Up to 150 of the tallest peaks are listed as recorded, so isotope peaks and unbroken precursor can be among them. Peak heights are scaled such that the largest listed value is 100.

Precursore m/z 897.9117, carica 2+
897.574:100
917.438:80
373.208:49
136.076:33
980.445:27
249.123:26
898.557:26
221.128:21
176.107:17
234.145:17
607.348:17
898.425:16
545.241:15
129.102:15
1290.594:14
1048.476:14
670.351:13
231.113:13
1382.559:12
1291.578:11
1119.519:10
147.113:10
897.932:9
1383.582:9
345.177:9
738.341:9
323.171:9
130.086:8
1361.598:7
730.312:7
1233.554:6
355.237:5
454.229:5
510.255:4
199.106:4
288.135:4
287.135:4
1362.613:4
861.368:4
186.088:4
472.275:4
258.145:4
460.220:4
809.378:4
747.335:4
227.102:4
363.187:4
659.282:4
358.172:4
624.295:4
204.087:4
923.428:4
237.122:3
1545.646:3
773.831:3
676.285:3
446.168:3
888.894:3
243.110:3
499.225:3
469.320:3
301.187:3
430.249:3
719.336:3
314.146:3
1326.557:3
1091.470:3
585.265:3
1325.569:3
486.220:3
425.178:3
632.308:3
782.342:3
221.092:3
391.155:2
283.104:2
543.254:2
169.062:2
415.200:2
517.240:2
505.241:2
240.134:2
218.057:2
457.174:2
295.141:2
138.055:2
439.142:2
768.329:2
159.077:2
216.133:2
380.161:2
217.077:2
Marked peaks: y1-H2O (129.102), y1-NH3 (130.086), y1 (147.113), internal-TG (159.077), internal-GQ (186.088), internal-PT (199.106), a2 (221.128), internal-PE (227.102), b2-H2O (231.113), internal-AGN (243.110), b2 (249.123), y2-H2O (258.145), internal-TGQ (287.135), b3-H2O (288.135), internal-GQAG (314.146), internal-TGQA (358.172), y3 (373.208), internal-PTSC[Carbamidomethyl] (446.168), y4 (472.275), b5 (505.241), b6-NH3 (545.241), y5 (632.308), b7-NH3 (659.282), y6 (719.336), b8-NH3 (730.312), b8 (747.335), b9-NH3 (861.368), parent-H2O^2 (888.894), y8 (917.438), y9 (1048.476), y10 (1119.519), y11 (1233.554), y12 (1290.594), y13 (1361.598), y13 isotope (1362.613)
Candidate sequences:
- FTGQAGNAMPTSC[Carbamidomethyl]VPEK	very strong, 99%
Precursor error: +0.7 ppm
Explained intensity: 45%

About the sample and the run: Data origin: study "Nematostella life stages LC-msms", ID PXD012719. Sample source (organism): Nematostella vectensis. Digestion: trypsin. Tandem mass spectra were obtained on Q Exactive. The peak lists were processed by MaxQuant, which moves fragments of known charge to their 1+ m/z.